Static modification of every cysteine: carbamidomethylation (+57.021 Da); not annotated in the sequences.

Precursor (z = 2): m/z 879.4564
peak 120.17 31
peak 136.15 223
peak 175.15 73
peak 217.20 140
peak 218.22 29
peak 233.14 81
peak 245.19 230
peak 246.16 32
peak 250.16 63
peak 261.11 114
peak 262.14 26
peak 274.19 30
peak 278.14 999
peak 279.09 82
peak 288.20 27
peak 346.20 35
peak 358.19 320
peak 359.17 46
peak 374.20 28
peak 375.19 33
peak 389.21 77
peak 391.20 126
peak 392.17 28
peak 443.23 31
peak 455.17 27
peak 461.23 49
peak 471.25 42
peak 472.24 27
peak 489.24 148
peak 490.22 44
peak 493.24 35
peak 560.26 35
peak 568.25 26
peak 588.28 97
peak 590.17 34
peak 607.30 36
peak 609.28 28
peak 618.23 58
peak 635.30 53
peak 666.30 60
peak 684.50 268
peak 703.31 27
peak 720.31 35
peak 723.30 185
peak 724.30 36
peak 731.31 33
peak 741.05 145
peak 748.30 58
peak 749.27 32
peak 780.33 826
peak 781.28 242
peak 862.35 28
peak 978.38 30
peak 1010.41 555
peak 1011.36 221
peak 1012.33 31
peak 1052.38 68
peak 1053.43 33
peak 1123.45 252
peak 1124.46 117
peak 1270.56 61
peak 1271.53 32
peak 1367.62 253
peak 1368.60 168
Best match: YNLPFLMVGGGGYTIR
Chance of being right: 0.99
Next best: n/a
Molecular formula: C82H124N20O21S
Error: +0.7 ppm
Intensity explained: 72%
Cleavages seen: 12 of 15
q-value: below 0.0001
Order not shown by the fragments: Y1-N2, M7-V8, G12-Y13
Fragment ions:
y1	175.15
a2	250.16
b2-NH3	261.11
b2	278.14
y2	288.20
b3-NH3	374.20
y3	389.21
b3	391.20
b3 M+1	392.17
b4-NH3	471.25
a5	607.30
y5	609.28
b5-NH3	618.23
b5	635.30
y6	666.30
y13++	684.50
a6	720.31
y7	723.30
y7 M+1	724.30
b6-NH3	731.31
y14++	741.05
b6	748.30
b6 M+1	749.27
y8	780.33
y8 M+1	781.28
b8	978.38
y10	1010.41
y10 M+1	1011.36
y11	1123.45
y11 M+1	1124.46
y12	1270.56
y12 M+1	1271.53
y13	1367.62
y13 M+1	1368.60

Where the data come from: Organisms in this study: Drosophila melanogaster and Homo sapiens. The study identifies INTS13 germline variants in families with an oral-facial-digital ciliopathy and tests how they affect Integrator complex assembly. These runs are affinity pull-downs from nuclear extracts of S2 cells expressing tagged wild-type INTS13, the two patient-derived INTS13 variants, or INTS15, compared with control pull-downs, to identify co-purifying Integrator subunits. Sample conditions: strain: S2. The protein sample was treated with trypsin for digestion. The peptides were measured on Orbitrap Fusion. Fragment tolerance: 0.5 m/z.